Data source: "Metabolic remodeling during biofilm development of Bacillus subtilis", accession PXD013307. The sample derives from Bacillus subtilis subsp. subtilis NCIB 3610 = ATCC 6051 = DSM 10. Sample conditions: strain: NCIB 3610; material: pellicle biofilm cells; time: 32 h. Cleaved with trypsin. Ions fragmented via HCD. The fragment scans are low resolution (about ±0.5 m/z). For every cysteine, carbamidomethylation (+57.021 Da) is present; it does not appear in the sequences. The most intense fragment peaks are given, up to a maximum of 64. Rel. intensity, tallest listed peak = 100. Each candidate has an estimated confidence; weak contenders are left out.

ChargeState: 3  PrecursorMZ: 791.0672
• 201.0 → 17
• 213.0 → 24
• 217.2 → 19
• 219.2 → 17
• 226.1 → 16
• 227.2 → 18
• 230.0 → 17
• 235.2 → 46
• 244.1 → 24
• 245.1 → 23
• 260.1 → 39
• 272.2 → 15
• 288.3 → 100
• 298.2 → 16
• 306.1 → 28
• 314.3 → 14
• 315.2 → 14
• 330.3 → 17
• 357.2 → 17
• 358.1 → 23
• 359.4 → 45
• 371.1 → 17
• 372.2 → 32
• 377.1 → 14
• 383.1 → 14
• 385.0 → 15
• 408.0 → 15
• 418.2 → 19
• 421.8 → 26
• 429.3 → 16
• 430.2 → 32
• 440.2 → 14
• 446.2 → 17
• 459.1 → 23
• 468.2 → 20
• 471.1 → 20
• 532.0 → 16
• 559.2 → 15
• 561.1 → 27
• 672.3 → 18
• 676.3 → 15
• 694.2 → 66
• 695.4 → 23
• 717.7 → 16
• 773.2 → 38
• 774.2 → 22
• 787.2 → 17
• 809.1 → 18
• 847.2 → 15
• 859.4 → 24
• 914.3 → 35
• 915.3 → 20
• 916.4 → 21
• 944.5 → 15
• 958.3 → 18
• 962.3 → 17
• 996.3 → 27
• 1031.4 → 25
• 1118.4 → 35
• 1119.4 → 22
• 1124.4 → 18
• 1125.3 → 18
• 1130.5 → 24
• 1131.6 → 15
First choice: WKDTAAVSVVLASEGYPESYAK, highly likely
Mods: none
Formula: C108H163N25O35
Calculated monoisotopic mass: 2370.1743 Da
Precursor mass error: +2.3 ppm
Intensity explained: 22%
From protein: Phosphoribosylamine--glycine ligase (purD, P12039)
Location: 321-342
Order not shown by the fragments: W1-K2, T4-S8, V9-A12, S13-E14, P17-E18, Y20-K22
Peak labels:
468.2: y4+
694.2: y6+ +PE
429.3: y7++ +Y
914.3: y8+ +G
1130.5: y10+ +SE
315.2: b2+ +WK
430.2: b3+ +D
859.4: b8+
996.3: b19++
676.3: y6-H2O+
695.4: y6+ 13C
915.3: y8+ 13C
1131.6: y10+ 13C